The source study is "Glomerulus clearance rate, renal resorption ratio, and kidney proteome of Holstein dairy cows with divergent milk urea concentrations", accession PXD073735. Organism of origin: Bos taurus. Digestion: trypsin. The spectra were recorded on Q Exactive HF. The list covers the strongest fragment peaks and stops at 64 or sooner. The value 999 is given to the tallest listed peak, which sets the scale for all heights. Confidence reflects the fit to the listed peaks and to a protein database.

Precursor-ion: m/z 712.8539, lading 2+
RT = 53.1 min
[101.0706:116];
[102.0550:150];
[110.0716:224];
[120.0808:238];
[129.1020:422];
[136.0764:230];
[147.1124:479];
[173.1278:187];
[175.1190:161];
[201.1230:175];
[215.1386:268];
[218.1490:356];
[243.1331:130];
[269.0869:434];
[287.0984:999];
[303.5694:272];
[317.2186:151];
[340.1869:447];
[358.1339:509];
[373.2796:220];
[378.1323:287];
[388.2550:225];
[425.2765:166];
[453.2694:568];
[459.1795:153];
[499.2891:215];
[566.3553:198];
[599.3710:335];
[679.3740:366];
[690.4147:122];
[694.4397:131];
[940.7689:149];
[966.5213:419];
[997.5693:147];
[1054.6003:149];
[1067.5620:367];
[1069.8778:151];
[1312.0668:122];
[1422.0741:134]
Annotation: 147.1124 y1 +K; 218.1490 y2 +A; 317.2186 y3 +V; 388.2550 y4 +A; 679.3740 y6 +YQ; 966.5213 y9 +SSL; 1067.5620 y10 +T; 287.0984 b3 +[Formyl]-GSN; 358.1339 b4 +A; 459.1795 b5 +T; 129.1020 y1-H2O; 201.1230 y2-NH3; 499.2891 y5-NH3; 269.0869 b3-H2O; 101.0706 Imm-Q; 136.0764 Imm-Y
Assignment: [Formyl]-GSNATSSLYQAVAK, 0.90
Modifications: formylation on the N-terminus; Elemental formula: C60H97N17O23; Calculated mass: 1423.6943 Da; Matched intensity: 53%; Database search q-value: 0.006; Measured neutral mass: 1423.693 Da; Order not shown by the fragments: G1-N3, S6-L8, Y9-Q10